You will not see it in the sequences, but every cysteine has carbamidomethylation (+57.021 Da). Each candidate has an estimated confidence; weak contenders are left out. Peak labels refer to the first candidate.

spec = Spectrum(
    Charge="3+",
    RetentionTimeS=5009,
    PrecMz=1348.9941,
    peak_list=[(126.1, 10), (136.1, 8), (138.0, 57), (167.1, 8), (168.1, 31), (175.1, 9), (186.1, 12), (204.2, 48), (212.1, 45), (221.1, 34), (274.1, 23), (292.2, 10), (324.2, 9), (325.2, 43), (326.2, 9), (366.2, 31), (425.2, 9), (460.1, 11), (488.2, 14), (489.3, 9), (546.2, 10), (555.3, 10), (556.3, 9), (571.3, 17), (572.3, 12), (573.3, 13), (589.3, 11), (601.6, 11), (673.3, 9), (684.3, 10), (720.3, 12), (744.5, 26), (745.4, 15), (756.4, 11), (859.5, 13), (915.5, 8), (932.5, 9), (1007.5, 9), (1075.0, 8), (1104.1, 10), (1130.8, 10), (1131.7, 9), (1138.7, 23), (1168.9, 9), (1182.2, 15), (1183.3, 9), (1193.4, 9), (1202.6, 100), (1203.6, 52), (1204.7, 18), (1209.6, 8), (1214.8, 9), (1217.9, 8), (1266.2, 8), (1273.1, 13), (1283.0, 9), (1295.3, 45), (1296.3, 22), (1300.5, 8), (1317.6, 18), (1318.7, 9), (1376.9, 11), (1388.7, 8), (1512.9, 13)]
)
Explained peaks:
| m/z | ion |
|---|---|
| 175.1 | y1 +R |
| 425.2 | y3 +HL |
| 572.3 | y4 +F |
| 673.3 | y5 +T |
| 744.5 | y6 +A |
| 859.5 | y7 +D |
| 1202.6 | y10 +PVF |
| 1317.6 | y11 +D |
| 1138.7 | y20++ |
| 1182.2 | y21++ +S |
| 1295.3 | y23++ +PE |
| 1376.9 | y24++ +Y |
| 1266.2 | y34+++ |
| 460.1 | b4 |
| 573.3 | b5 +L |
| 1283.0 | b24++ |
| 932.5 | b8-H2O |
| 221.1 | a2 |
| 555.3 | b5-H2O or y4-NH3 |
| 136.1 | imm. Y |
| 745.4 | y6 M+1 |
| 1203.6 | y10 M+1 |
| 1318.7 | y11 M+1 |
Match: TFPNLYTLATGLYPESHGIVGNSMYDPVFDATFHLR picked at isotope +1
Certainty: probable, 85%
Also possible: something else (unlikely, 15%)
Modifications: none
Calculated mass: 4042.9564 Da
Matched intensity: 42%
Residues whose order the peaks leave open: T1-F2, P3-N4, Y6-L12, P14-E15, H17-M24, P27-F29, H34-L35

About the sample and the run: Origin (species): Homo sapiens. Experimental condition: material: cerebrospinal fluid; clinical group: non-pregnant. Protease: trypsin. The peptide ions were fragmented by HCD; the mass spectrometer was Orbitrap Fusion Lumos. Fragment m/z values are accurate only to about 0.5.